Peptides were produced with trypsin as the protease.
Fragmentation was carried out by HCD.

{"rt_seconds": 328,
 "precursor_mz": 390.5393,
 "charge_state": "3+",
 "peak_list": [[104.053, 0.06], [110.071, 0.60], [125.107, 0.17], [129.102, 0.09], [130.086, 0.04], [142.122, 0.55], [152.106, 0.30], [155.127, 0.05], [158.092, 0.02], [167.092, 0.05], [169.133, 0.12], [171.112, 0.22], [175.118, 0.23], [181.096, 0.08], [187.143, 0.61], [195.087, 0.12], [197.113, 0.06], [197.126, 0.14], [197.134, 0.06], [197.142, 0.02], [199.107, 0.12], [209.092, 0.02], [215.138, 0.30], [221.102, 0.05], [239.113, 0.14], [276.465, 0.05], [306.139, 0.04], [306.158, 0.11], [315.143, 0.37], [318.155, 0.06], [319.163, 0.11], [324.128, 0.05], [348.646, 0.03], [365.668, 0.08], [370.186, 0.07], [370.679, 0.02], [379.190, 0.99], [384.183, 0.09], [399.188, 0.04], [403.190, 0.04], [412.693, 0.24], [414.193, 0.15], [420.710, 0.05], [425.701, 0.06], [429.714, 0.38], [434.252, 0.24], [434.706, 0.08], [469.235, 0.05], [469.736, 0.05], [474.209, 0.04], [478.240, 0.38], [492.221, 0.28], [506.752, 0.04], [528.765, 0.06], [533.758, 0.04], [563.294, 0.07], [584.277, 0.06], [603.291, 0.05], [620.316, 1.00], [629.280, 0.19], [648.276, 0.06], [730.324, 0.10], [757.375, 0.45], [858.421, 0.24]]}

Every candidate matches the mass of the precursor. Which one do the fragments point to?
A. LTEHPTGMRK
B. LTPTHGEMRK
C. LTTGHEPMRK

B
Per candidate, the matched b and y ions number 4 for A, 10 for B and 4 for C.

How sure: 99%
Marked peaks: y5+ 620.32; y6++ 379.19; a2+ 187.14; immonium H 110.07; y6+ 757.38; y8++ 478.24; y7++ 429.71; b2+ 215.14; y7+ 858.42; y3+ 434.25; internal TP-CO 171.11; internal TH 239.11; b2-H2O+ 197.13; internal TP 199.11; internal HG 195.09; y8+++ 319.16; y1-H2O+ 129.10; internal TP-H2O 181.10; y4+ 563.29; y6-H2O++ 370.19; y9++ 528.77; immonium M 104.05; internal HG-CO 167.09; y5-NH3+ 603.29; y7-H2O++ 420.71; internal HGE 324.13; y8-H2O++ iso1 469.74; internal TH-H2O 221.10; y8-H2O++ 469.24; internal GEMR 474.21; y1-NH3+ 130.09; y6-NH3++ 370.68